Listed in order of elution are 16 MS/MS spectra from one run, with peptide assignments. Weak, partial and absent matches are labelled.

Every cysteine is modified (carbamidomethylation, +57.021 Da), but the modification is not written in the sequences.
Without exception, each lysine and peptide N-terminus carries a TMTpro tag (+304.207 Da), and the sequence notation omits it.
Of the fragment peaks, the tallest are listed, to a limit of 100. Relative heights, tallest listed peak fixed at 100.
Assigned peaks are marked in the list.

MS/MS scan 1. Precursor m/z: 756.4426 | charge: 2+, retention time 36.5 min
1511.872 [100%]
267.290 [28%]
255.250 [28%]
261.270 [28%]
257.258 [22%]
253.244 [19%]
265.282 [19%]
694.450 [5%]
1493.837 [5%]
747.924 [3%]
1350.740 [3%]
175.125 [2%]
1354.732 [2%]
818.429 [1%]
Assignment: not identified

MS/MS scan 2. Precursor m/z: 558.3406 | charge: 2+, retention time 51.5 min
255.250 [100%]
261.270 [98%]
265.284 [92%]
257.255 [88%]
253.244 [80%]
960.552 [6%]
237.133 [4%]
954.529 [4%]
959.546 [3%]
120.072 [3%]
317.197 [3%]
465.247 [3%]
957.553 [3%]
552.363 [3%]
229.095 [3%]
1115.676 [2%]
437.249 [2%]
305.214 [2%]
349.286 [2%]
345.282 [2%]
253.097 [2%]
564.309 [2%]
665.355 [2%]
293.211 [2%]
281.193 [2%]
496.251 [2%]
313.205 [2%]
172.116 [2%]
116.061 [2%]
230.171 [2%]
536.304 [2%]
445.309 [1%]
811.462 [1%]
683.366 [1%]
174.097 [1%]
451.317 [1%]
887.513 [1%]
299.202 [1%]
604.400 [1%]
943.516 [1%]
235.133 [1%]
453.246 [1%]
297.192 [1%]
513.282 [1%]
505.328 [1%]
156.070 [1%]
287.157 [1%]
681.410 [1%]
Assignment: no peptide assigned

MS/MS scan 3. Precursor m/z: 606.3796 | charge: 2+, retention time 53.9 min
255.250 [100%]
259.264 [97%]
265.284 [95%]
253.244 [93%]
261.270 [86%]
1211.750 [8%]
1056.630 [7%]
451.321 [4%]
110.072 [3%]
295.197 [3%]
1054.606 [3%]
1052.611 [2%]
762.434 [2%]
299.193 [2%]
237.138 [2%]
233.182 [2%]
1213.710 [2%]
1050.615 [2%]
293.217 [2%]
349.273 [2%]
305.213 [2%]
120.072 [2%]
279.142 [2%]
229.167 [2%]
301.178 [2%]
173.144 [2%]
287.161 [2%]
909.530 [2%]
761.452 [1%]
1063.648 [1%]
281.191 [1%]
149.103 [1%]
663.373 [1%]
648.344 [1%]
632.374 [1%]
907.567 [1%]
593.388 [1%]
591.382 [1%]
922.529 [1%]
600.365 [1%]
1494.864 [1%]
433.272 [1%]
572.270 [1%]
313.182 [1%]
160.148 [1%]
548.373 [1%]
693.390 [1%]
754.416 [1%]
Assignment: no reliable match

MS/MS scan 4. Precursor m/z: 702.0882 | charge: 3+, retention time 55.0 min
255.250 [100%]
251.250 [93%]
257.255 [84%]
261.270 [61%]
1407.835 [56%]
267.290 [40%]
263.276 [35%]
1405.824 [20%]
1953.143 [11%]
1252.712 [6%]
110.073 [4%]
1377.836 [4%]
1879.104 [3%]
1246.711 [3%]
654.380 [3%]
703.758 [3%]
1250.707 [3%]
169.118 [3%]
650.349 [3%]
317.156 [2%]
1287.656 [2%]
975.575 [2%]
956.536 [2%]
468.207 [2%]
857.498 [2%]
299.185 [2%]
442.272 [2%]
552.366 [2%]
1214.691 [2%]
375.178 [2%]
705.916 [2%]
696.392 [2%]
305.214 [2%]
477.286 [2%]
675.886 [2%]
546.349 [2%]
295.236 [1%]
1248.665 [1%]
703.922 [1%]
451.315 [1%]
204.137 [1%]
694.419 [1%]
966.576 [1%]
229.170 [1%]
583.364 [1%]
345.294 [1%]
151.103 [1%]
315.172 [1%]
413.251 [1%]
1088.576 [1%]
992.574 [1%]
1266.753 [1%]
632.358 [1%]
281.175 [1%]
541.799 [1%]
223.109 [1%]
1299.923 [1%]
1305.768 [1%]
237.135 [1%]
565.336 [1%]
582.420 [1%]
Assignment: unidentified

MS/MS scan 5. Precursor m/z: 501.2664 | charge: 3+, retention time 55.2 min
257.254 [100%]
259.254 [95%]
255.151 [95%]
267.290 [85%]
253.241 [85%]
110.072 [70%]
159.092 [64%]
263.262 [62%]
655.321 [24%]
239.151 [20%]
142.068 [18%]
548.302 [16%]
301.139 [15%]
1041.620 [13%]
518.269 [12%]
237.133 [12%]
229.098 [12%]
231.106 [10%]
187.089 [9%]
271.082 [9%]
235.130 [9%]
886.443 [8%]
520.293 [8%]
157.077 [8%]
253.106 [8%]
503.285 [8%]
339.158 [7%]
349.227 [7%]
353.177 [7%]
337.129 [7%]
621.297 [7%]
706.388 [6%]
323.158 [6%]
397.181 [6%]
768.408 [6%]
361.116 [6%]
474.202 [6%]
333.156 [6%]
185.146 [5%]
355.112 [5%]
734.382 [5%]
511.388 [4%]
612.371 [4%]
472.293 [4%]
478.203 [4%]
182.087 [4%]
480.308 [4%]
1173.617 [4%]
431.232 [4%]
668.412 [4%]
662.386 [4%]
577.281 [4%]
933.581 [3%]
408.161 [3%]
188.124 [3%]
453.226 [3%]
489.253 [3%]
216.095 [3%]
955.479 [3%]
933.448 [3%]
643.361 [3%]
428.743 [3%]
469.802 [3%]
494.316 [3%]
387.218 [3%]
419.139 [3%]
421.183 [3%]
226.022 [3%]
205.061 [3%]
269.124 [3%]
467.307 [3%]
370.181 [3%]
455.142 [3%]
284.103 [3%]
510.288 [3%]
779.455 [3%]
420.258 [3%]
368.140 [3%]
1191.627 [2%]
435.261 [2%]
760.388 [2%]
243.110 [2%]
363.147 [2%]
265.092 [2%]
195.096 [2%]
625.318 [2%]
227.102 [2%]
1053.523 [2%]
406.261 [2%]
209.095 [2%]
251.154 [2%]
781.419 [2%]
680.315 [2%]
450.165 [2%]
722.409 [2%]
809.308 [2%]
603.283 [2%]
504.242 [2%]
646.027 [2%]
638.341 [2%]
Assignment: not identified

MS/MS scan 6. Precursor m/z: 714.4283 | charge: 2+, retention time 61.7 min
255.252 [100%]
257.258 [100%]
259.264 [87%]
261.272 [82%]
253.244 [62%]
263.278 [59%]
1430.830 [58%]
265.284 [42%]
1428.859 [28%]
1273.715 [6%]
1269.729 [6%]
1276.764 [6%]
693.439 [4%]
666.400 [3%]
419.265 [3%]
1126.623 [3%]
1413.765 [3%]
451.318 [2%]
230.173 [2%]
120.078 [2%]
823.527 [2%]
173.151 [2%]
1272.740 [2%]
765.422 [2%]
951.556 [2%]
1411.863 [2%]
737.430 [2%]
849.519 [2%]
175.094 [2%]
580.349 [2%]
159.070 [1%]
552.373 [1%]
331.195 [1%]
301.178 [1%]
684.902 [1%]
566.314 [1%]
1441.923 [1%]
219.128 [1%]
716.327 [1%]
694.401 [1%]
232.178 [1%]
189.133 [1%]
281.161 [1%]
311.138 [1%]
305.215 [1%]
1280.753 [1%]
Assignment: unidentified

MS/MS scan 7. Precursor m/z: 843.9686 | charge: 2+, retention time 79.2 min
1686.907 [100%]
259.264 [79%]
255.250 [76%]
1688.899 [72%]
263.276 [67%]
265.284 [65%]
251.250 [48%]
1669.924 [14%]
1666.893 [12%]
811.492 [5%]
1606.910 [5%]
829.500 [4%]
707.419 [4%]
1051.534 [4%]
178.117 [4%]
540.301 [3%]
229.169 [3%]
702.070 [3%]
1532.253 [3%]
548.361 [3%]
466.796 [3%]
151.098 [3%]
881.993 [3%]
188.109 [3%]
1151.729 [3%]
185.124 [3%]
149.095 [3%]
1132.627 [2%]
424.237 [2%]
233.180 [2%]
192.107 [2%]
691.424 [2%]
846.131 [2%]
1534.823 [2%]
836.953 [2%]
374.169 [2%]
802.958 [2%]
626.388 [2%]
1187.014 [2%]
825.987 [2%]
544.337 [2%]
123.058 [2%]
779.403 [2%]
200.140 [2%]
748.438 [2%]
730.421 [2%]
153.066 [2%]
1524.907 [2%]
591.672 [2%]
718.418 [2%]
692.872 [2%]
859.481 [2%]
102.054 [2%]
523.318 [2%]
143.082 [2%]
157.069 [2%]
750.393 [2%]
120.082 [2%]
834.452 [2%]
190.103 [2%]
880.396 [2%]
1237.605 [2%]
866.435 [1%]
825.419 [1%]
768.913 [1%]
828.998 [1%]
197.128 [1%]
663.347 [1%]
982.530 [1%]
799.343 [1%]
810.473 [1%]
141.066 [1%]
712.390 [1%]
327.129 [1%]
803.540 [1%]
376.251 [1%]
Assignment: not identified

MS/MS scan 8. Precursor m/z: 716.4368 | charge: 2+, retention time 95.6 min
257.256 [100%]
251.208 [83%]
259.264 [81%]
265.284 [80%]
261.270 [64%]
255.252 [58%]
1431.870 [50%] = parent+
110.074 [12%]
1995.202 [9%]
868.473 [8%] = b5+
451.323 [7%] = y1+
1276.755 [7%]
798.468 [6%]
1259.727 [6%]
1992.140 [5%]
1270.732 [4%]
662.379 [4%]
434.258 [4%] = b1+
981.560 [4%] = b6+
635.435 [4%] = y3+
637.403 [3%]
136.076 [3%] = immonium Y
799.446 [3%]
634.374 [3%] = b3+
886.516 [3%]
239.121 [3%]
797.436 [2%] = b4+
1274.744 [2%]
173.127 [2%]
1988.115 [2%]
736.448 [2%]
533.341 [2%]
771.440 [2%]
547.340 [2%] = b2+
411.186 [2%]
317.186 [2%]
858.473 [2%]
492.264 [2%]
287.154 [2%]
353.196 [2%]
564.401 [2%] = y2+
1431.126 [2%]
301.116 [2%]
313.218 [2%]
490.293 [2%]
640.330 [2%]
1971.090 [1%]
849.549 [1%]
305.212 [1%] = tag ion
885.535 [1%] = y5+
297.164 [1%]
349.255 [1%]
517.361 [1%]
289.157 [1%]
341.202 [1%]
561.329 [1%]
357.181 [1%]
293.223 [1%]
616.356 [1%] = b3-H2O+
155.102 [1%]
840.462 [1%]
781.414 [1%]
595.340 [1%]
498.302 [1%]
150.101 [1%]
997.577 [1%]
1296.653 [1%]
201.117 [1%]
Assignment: EISYAIK (likely)

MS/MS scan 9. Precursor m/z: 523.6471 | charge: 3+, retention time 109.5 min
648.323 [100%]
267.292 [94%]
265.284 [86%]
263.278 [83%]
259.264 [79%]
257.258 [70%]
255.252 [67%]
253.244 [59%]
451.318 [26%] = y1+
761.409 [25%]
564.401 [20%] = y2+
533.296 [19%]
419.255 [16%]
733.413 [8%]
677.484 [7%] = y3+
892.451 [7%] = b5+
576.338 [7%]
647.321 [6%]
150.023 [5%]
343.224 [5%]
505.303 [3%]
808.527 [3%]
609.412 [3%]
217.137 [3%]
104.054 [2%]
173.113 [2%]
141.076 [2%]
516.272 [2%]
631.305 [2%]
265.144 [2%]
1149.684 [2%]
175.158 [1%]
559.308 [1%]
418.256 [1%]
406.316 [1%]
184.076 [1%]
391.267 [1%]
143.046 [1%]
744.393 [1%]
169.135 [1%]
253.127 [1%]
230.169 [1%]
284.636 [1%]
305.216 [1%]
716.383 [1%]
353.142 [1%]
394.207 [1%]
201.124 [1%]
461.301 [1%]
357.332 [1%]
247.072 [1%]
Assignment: QALDCLLK (likely)

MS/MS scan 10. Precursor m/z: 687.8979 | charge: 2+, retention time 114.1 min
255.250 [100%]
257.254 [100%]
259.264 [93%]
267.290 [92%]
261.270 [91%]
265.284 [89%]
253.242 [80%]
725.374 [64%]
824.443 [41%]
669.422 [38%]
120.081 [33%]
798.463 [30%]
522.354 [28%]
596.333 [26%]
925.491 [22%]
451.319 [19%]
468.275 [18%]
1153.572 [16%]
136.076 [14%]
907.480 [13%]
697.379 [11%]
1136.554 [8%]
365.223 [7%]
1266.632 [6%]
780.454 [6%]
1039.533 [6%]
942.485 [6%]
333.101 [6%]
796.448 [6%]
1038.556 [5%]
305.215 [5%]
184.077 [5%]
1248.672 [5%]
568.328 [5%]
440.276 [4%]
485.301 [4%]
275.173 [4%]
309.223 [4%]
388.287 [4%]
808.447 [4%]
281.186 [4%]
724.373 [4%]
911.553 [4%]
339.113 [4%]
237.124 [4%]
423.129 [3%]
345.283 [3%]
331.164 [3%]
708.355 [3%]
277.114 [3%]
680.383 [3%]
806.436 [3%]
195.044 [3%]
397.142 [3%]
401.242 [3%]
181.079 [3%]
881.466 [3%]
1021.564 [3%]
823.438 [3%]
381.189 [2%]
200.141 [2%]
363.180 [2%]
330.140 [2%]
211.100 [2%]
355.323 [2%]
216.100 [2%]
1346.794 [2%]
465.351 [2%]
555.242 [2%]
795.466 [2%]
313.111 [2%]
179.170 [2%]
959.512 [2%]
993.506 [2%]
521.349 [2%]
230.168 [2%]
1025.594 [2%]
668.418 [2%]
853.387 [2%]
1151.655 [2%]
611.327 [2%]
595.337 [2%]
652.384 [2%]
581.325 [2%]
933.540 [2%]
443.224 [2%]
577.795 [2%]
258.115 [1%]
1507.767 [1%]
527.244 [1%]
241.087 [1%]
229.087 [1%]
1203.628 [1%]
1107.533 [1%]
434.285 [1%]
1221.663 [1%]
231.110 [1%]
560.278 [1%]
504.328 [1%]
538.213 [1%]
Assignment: unassigned
A peptide near this m/z would explain some peaks: YQEVTNNLEFAK (3+, m/z 688.71): y1+ 451.32, y2+ 522.35, b2+ 596.33, y3+ 669.42, b3+ 725.37, y4+ 798.46, b4+ 824.44, y5+ 911.55, b5+ 925.49, y6+ 1025.59, b6+ 1039.53

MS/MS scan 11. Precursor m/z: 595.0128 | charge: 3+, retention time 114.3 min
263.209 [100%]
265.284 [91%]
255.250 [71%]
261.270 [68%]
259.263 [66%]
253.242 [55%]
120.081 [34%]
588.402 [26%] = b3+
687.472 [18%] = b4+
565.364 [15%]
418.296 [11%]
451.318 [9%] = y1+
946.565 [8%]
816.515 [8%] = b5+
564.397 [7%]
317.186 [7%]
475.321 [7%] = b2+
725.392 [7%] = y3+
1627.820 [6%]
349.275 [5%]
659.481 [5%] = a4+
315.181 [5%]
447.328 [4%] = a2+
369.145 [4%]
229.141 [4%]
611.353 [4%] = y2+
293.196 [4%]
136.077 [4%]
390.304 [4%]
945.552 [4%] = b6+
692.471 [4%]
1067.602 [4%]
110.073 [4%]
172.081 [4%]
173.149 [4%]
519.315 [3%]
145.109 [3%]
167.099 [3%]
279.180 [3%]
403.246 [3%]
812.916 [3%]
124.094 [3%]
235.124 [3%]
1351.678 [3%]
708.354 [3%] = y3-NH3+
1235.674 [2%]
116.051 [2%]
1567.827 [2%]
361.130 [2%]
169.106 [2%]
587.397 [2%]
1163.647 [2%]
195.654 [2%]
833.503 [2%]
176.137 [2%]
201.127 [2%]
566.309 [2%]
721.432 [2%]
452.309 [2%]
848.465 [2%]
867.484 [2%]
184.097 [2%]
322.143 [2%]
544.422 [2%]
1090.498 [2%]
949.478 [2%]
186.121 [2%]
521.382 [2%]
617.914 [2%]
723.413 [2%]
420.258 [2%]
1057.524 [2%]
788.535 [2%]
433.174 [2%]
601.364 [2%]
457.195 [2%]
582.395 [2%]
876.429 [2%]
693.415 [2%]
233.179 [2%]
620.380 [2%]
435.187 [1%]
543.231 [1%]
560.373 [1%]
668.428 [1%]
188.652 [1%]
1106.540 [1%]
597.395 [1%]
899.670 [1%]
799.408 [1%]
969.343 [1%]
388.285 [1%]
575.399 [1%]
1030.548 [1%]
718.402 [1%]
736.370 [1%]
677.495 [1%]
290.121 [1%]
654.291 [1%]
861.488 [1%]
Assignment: GILVEEINCK (probable)
Chemical formula: C66[13C]14H137N15[15N]4O23S | Precursor mass error: -2.3 ppm | Order taken from the database: G1-I2

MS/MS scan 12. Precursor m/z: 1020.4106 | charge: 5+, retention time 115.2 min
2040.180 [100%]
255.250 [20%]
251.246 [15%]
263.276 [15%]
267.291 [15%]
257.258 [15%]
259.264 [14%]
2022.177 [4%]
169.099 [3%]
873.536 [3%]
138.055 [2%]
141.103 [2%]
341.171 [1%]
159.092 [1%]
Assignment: no reliable match

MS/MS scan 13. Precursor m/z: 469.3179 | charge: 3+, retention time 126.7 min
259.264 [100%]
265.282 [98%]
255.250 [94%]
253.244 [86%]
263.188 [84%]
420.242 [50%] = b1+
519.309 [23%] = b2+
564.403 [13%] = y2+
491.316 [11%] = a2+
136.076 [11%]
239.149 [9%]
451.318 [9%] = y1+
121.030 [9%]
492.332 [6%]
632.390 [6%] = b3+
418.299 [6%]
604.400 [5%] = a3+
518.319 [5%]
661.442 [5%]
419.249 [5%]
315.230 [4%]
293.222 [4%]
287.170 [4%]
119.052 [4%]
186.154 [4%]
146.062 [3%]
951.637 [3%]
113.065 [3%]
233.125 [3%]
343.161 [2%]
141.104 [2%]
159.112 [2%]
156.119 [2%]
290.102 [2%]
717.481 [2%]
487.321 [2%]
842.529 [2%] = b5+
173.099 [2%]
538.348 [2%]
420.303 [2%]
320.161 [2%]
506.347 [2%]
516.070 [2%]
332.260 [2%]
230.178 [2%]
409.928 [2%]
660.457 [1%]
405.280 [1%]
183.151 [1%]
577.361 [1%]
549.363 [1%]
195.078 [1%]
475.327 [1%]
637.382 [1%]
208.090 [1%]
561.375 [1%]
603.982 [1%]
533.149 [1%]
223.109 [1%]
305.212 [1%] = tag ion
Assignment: DVLLPLK (unlikely) or DVLIPLK (unlikely)

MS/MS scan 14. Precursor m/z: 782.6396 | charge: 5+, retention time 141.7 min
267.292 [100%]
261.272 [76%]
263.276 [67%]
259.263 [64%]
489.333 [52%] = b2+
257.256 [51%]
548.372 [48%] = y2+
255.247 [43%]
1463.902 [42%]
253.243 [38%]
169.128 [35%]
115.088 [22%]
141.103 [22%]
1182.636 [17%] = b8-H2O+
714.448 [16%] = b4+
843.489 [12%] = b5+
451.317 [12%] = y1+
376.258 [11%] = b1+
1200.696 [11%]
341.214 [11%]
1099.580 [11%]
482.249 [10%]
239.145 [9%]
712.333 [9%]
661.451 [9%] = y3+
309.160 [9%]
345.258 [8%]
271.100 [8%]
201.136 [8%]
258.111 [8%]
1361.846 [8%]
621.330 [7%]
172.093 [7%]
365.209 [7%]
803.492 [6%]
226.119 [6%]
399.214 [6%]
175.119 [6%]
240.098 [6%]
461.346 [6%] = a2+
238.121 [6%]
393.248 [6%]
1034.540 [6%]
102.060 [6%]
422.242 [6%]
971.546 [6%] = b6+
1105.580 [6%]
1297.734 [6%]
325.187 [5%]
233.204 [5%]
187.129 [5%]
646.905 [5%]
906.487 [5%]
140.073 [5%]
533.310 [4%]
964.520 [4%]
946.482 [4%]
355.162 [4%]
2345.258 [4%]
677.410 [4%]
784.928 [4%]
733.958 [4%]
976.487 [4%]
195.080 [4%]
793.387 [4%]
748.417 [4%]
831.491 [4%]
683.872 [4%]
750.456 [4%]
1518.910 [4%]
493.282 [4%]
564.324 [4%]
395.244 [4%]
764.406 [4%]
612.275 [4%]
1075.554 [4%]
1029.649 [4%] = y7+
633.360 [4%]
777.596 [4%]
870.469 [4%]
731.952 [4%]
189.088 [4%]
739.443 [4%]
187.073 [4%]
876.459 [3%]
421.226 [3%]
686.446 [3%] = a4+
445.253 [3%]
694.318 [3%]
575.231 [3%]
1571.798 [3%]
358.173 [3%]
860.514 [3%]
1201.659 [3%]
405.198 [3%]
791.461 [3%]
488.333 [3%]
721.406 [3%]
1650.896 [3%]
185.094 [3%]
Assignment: AIPQEQQTLSSVSTEQEVPQPVQAPASLLPK (probable)
Chemical formula: C160[13C]14H288N40[15N]4O56 | Precursor mass error: +5.7 ppm | Order taken from the database: P3-Q4, Q7-A24, P25-L28

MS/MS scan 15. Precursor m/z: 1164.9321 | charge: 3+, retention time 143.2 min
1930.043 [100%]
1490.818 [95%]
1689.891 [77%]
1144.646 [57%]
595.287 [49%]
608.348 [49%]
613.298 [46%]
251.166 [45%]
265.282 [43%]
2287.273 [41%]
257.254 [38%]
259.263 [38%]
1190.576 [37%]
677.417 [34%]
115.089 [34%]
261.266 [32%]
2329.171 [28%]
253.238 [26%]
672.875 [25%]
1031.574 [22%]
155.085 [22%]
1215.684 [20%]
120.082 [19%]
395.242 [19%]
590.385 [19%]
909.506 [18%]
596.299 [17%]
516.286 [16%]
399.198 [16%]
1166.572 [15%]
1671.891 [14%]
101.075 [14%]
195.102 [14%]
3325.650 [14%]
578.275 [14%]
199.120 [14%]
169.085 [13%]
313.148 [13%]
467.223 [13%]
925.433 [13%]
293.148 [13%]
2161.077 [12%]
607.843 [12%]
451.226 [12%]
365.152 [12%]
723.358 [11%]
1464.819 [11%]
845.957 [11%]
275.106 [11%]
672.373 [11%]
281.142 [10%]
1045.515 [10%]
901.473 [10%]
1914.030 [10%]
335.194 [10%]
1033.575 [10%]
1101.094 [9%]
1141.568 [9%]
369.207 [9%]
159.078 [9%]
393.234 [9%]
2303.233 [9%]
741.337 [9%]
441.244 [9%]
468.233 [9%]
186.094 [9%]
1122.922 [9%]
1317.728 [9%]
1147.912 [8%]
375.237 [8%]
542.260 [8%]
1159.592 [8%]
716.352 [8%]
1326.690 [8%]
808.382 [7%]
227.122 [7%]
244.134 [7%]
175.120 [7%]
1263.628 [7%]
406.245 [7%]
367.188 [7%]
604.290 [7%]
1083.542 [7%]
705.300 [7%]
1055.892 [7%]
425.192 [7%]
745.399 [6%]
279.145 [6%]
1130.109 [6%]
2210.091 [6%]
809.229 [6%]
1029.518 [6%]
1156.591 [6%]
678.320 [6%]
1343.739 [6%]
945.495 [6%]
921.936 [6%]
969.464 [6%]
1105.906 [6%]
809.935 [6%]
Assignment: unassigned

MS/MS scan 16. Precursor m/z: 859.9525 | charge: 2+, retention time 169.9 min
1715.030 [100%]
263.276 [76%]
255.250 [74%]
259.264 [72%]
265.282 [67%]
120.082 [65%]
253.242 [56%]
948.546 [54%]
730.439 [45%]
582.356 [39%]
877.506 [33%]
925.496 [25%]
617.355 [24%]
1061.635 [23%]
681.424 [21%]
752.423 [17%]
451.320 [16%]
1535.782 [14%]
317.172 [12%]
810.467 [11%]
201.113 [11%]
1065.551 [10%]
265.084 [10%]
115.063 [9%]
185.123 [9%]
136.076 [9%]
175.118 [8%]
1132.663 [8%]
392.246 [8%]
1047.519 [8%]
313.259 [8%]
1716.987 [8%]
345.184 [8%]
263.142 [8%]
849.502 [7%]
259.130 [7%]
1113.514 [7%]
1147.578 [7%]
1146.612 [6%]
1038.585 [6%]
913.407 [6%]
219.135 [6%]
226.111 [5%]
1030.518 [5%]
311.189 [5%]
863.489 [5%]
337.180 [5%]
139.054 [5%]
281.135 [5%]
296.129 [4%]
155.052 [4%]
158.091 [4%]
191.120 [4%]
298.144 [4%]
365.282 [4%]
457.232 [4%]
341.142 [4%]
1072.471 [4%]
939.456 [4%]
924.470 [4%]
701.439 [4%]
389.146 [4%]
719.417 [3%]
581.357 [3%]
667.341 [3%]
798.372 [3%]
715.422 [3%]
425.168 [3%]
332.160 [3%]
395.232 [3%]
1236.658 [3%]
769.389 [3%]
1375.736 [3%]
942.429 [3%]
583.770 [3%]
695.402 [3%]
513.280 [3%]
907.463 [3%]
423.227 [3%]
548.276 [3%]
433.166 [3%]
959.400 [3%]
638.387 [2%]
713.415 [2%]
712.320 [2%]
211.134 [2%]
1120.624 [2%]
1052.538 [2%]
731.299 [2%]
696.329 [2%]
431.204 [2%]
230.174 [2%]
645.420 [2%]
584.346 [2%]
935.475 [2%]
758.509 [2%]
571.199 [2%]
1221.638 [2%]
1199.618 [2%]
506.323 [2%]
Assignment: unknown
A peptide near this m/z would explain some peaks: SPQLFALAENCIDEVMK (3+, m/z 858.46): y1+ 451.32, y2+ 582.36, b3+ 617.36, y3+ 681.42, b4+ 730.44, y4+ 810.47, b5+ 877.51, y5+ 925.50, b6+ 948.55, y6+ 1038.59, b7+ 1061.64, b8+ 1132.66, b11+ 1535.78

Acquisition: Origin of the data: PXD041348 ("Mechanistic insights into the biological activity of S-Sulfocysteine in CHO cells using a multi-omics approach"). Taxonomy: Cricetulus griseus. The study examines how S-sulfocysteine, a cysteine derivative used in feeds, is taken up and metabolized by antibody-producing CHO-K1 GS cells during a fed-batch process. Cells fed cysteine or S-sulfocysteine were sampled over culture days for metabolomics and TMT-based proteomics. These runs are high-pH fractions of one TMT-multiplexed day-10 proteome sample. Conditions of this sample: run type: fraction series; strain: CHO-K1 GS; material: cells; extract: tryptic peptides, high pH reversed-phase fraction; fraction: fraction 3. Peptides were produced with trypsin as the protease. MS instrument: timsTOF Pro.